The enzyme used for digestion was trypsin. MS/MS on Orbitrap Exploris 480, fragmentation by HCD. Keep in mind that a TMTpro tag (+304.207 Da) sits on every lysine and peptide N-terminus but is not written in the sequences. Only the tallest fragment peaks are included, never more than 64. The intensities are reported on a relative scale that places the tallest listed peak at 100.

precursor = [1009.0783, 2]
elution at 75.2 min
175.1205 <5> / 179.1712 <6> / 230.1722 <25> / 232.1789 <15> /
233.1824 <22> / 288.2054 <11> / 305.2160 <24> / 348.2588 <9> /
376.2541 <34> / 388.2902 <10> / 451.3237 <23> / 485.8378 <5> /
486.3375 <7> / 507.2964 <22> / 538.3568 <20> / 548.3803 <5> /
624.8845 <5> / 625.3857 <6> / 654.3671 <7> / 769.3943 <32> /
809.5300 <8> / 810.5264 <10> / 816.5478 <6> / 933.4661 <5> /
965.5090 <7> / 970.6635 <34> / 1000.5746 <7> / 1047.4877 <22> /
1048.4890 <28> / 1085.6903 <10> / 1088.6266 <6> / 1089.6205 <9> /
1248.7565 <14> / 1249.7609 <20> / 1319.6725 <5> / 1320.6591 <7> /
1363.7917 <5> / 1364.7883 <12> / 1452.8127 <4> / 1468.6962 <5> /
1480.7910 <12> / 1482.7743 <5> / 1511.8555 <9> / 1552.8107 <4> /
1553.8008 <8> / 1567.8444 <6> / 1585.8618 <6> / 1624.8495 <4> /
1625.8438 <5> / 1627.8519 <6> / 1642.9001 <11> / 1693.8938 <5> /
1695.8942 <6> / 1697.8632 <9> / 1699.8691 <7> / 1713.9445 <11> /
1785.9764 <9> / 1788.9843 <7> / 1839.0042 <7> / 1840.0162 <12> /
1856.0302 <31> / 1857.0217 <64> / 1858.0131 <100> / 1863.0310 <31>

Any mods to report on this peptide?
No.

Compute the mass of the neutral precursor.
Neutral mass = 2 × (m/z − 1.00728) = 2016.142 Da.

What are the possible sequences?
AMFDYDKSK
Confidence: 99%

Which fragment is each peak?
970.6635: y3+, 376.2541: b1+, 769.3943: b4+, 1048.4890: b6+ isotope, 305.2160: cleaved tag, 451.3237: y1+, 1047.4877: b6+, 507.2964: b2+, 538.3568: y2+, 1249.7609: y5+ isotope, 1248.7565: y5+, 1085.6903: y4+, 348.2588: a1+, 654.3671: b3+, 625.3857: y5++ isotope, 624.8845: y5++, 1363.7917: y6+

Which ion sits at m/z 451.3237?
The ion at m/z 451.3237 is y1+, corresponding to the last residue (K), charge 1+.

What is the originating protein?
Disks large homolog 2 (Dlg2, Q91XM9), residues 543 to 551.

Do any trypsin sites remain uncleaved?
1, located after K7.